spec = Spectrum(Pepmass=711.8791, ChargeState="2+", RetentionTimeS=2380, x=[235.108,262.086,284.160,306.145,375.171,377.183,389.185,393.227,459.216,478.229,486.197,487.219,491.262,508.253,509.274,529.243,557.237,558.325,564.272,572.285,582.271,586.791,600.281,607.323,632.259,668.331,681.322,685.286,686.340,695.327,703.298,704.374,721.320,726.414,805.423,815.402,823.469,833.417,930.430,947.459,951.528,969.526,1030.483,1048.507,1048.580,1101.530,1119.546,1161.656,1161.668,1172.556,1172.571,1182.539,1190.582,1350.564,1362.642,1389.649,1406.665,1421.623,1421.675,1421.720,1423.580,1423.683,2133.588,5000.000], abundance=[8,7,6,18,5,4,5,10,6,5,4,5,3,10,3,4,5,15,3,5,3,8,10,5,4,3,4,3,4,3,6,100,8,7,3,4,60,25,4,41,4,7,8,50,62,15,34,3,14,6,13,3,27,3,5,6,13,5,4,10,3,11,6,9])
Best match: TC(+57.02)LPGAPPAPSNIK - 98%
Mods: carbamidomethylation on C2; Formula: C62H103N17O19S; Calculated monoisotopic mass: 1421.7337 Da; Share of listed intensity explained: 26%; Observed mass: 1421.744 Da; Residues whose order the peaks leave open: T1-C2, P8-A9, P10-K14
Assigned peaks: 262.086 is b2, 375.171 is b3, 491.262 is int(PGAPPA), 529.243 is b5, 558.325 is y5, 572.285 is a6, 582.271 is b6-H2O, 600.281 is b6, 726.414 is y7, 823.469 is y8, 951.528 is y10, 1048.580 is y11, 1161.668 is y12

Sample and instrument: The specimen is from Adineta vaga. Sample details: material: whole animal soluble protein extract. Peptides were generated by digestion with trypsin. These spectra were measured on timsTOF Pro.